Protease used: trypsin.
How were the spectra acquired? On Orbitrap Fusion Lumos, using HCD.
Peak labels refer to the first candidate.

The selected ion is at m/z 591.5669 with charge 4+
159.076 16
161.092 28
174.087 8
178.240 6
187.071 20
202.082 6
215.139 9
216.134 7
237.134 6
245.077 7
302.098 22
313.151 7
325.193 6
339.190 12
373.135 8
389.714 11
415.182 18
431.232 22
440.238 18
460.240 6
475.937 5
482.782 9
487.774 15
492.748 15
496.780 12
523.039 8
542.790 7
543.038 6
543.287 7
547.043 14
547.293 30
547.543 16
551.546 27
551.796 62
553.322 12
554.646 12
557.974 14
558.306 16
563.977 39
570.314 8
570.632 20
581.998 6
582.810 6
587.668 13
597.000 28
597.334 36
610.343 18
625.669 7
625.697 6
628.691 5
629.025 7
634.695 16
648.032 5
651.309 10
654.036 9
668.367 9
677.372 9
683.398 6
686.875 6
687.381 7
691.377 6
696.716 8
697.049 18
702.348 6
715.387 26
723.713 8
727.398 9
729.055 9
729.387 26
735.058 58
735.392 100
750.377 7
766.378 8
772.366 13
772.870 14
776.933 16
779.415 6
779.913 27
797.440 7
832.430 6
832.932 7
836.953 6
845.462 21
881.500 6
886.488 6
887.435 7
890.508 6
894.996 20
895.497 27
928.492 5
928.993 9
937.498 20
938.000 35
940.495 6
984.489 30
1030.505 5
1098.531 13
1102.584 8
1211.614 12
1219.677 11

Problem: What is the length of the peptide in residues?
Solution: Residues: 22.

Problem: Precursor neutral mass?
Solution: Subtract 1.00728 from the m/z and multiply the result by 4: 2362.238 Da.

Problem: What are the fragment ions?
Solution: y2+ +AA = 161.092 | b2+ +NS = 202.082 | b6+ = 677.372 | b6++ = 339.190 | b7++ +T = 389.714 | b8++ +T = 440.238 | b9++ +I = 496.780 | b10++ +L = 553.322 | b11+ +N = 1219.677 | b11++ = 610.343 | b13++ +PH = 727.398 | b14++ +V = 776.933 | b15++ +H = 845.462 | b15+++ = 563.977 | b16++ +V = 894.996 | b16+++ = 597.000 | b17+++ +I = 634.695 | b19+++ +GE = 696.716 | b20+++ +D = 735.058 | b3-NH3+ = 313.151 | b8-H2O++ = 431.232 | b9-H2O++ = 487.774 | b15-NH3++ = 836.953 | b16-NH3++ = 886.488 | a2+ = 174.087 | int GED = 302.098 | int GEDA = 373.135 | int IGED = 415.182 | int PHVHV = 570.314 | int PHVHVI = 683.398 | b16+++ 13C = 597.334 | b19+++ 13C = 697.049 | b20+++ 13C = 735.392 | b16++ 13C = 895.497

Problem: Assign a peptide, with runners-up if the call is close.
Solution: NSKPIHTTILNPHVHVIGEDAA
Confidence in the match: 99%

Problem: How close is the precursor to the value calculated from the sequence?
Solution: Calculation gives m/z 591.5671, hence an error of -0.4 ppm.

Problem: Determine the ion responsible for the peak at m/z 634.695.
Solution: You are looking at b17+++ at m/z 634.695, which corresponds to the first 17 residues (NSKPIHTTILNPHVHVI), charge 3+.

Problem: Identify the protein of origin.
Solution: Calcium/calmodulin-dependent protein kinase type II subunit beta (CAMK2B, Q13554), residues 594 to 615 (shared; other genes: 1).